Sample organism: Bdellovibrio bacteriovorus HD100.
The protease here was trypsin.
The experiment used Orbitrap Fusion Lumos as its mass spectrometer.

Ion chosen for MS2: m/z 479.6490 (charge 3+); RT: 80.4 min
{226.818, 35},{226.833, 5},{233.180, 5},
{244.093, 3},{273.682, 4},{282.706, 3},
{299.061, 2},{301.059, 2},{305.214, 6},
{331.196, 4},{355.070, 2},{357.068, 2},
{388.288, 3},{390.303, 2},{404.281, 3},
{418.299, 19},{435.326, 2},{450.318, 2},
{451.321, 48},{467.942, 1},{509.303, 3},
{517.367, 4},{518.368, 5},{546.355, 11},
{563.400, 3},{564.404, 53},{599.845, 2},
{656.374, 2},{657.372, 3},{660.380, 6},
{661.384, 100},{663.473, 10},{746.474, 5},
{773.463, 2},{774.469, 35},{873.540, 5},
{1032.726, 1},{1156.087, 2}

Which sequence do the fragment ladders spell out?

Precursor at m/z 479.6490 and 3+, hence neutral mass 1435.925 Da.

Beginning at water plus a proton (19.018), read the y ions from the C-terminus:
y1 451.321: +432.303 = K(+304.21)
y2 564.404: +113.083 = L/I
y3 663.473: +99.069 = V
MH+ minus the last y ion: 773.46 = a gap, left open

b ladder as read from the N-terminus, with a proton (1.007) as the base:
b1 418.299: +417.292 = L/I with the terminal +304.21
b2 546.355: +128.056 = Q
b3 661.384: +115.029 = D
b4 774.469: +113.085 = L/I
b5 873.540: +99.071 = V
Gap between the last b ion and the whole peptide (MH+, less water): 545.38 = a gap that could be K(+304.21) + L/I

Spectrum assigned to [+304.2071]-LQDLVLK[+304.2071] (calc. 1435.926 Da). Telling L from I takes more than these masses.

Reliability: 0.99
Identified fragments:
661.384  b3+
564.404  y2+
451.321  y1+
774.469  b4+
418.299  b1+
546.355  b2+
663.473  y3+
305.214  cleaved tag
873.540  b5+
746.474  a4+
282.706  y2++
244.093  internal QD
390.303  a1+